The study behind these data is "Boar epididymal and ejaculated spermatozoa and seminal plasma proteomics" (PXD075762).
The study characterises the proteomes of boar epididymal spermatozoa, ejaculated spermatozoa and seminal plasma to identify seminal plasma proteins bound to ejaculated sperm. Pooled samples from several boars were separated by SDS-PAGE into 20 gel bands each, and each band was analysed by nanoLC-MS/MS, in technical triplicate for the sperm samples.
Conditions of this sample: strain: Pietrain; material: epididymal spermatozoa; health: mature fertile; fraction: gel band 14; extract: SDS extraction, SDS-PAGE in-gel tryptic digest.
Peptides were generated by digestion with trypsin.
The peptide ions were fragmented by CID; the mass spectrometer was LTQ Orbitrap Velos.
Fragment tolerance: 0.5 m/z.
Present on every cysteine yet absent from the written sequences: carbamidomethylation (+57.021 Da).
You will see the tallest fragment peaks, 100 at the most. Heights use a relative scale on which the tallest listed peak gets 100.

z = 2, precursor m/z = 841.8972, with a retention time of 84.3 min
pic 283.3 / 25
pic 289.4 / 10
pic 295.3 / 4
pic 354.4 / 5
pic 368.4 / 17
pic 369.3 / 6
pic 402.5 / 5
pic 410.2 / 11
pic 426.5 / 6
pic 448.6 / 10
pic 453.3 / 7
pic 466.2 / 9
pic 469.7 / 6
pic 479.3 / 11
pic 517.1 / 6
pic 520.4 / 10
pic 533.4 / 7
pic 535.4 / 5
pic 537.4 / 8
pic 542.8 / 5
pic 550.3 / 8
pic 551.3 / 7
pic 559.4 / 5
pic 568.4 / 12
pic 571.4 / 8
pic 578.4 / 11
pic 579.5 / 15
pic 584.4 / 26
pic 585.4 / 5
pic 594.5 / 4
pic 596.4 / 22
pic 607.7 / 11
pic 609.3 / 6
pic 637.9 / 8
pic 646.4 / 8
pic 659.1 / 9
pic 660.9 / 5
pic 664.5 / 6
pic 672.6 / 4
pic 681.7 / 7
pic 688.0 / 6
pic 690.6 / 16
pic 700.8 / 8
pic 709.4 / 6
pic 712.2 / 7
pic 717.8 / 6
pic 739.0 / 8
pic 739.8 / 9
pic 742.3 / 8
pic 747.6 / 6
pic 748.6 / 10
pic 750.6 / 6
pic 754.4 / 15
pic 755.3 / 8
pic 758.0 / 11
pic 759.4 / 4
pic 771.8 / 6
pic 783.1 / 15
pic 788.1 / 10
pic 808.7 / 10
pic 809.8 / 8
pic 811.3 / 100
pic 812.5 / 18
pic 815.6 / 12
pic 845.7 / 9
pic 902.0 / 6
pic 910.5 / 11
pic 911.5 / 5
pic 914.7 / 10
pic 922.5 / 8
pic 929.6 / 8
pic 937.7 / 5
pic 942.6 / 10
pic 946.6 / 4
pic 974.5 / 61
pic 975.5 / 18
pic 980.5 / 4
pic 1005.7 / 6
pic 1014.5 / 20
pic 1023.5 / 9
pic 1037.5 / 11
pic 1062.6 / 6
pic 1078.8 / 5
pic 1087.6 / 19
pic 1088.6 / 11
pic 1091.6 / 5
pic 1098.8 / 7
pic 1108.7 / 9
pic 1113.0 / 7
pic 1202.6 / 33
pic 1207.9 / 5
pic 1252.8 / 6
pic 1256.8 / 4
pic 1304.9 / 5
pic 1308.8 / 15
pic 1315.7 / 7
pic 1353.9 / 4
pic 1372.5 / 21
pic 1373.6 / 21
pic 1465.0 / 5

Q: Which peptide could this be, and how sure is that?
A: FYGLDLYGGLRM[Oxidation]DF (confident)

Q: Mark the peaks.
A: y4 584.4 | y6 754.4 | y7 811.3 | y8 974.5 | y9 1087.6 | y10 1202.6 | y11 1315.7 | y12 1372.5 | b3 368.4 | b5 596.4 | b6 709.4 | b8 929.6 | y3-H2O 410.2 | b5-H2O 578.4 | a2 283.3 | a4 453.3 | a5 568.4 | b3 M+1 369.3 | y4 M+1 585.4 | y6 M+1 755.3 | y7 M+1 812.5 | y8 M+1 975.5 | y9 M+1 1088.6 | y12 M+1 1373.6

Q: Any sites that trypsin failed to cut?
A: After R11; 1 in total.

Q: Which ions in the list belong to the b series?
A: b3, b5, b6 and b8.

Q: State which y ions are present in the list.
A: y4, y6, y7, y8, y9, y10, y11 and y12.

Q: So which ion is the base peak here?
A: Assignment for m/z 811.3: y7, i.e. the last 7 residues (GGLRMDF), charge 1+.